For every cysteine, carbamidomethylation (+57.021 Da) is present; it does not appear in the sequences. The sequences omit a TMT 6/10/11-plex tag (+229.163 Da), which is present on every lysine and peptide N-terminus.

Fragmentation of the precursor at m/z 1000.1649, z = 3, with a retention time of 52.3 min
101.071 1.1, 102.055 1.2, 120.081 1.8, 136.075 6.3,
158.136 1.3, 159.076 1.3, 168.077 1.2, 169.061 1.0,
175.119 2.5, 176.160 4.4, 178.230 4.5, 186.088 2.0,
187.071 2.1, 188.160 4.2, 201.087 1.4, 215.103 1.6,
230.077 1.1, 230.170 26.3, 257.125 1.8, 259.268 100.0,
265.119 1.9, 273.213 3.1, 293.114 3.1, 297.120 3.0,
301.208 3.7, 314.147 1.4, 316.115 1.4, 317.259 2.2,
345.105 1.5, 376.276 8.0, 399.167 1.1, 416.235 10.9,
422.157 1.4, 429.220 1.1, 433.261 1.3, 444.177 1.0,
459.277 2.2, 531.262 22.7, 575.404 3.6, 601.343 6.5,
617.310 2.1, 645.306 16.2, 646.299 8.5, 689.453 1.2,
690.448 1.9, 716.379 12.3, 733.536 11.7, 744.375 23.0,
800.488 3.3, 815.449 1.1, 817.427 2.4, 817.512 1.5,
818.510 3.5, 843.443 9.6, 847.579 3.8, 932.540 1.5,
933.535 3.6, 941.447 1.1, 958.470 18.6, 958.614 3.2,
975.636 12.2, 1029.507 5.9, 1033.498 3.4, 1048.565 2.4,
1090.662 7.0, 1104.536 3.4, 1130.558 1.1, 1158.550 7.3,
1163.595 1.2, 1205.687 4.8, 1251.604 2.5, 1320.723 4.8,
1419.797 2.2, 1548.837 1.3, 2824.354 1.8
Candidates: {"ADDNVVDAEYEEVN(+0.98)DDQNKK": "firm, 99%"}
Theoretical neutral mass: 2997.4660 Da; Protein match: Chaperone protein DnaK (dnaK, P17820); Position in protein: 592-611; Protein's organism: Bacillus subtilis; Precursor neutral mass: 2997.473 Da; Order not shown by the fragments: Y10-E11
Fragment matches: 101.071 -> imm Q, 102.055 -> imm E, 136.075 -> imm Y, 159.076 -> internal DA-28, 187.071 -> internal DA, 201.087 -> internal AE, 215.103 -> internal VD, 230.077 -> internal DN, 230.170 -> intact tag, 265.119 -> internal EY-28, 273.213 -> a1, 293.114 -> internal EY, 301.208 -> b1, 316.115 -> internal DAE, 345.105 -> internal DDN, 376.276 -> y1, 416.235 -> b2, 422.157 -> internal EYE, 444.177 -> internal DDNV, 531.262 -> b3, 617.310 -> a4, 645.306 -> b4, 716.379 -> a5, 733.536 -> y2, 744.375 -> b5, 815.449 -> a6, 843.443 -> b6, 847.579 -> y3, 941.447 -> b7-17, 958.470 -> b7, 958.614 -> y4-17, 975.636 -> y4, 1029.507 -> b8, 1090.662 -> y5, 1130.558 -> a9, 1158.550 -> b9, 1205.687 -> y6, 1320.723 -> y7, 1419.797 -> y8, 1548.837 -> y9

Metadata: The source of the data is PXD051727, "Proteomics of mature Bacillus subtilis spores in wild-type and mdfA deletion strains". Taxonomy: Bacillus subtilis PY79. The sample: strain: PY79; material: mature spores; extract: high pH reversed-phase peptide fraction; fraction: 1. The protease here was trypsin. What were the spectra measured on? Orbitrap Fusion.